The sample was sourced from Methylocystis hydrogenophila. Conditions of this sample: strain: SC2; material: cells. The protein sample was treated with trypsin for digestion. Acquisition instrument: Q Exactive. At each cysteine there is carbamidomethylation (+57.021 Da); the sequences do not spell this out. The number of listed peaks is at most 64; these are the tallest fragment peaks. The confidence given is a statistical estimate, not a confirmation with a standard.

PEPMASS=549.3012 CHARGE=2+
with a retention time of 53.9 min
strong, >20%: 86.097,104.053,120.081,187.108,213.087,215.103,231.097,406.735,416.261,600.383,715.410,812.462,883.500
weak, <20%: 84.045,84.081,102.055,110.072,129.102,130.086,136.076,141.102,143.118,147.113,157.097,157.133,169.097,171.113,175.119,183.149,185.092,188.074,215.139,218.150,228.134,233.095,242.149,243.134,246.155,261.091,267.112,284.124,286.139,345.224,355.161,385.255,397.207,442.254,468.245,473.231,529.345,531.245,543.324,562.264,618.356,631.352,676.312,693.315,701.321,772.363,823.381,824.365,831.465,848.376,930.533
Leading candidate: DVAPDALAVAR - 99%
PTMs: none
Theoretical neutral mass: 1096.5877 Da
Error: +0.2 ppm
Intensity explained: 71%
Bond coverage: 9 of 10
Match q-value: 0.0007
From protein: Bifunctional protein GlmU (glmU, A0ABX6ELW7)
Protein positions: 418-428
Peaks accounted for: imm L/I = 86.097, int(AP-CO) = 141.102, int(VA-CO) = 143.118, int(AP) = 169.097, int(VA) = 171.113, y1 = 175.119, int(PD-CO) = 185.092, a2 = 187.108, int(PD) = 213.087, b2 = 215.103, int(AVA) = 242.149, y2 = 246.155, int(APD) = 284.124, b3 = 286.139, y3 = 345.224, int(APDA) = 355.161, int(PDAL) = 397.207, y8^2+ = 406.735, y4 = 416.261, y9^2+ = 442.254, int(PDALA) = 468.245, y5 = 529.345, y6 = 600.383, y7 = 715.410, y8 = 812.462, y9 = 883.500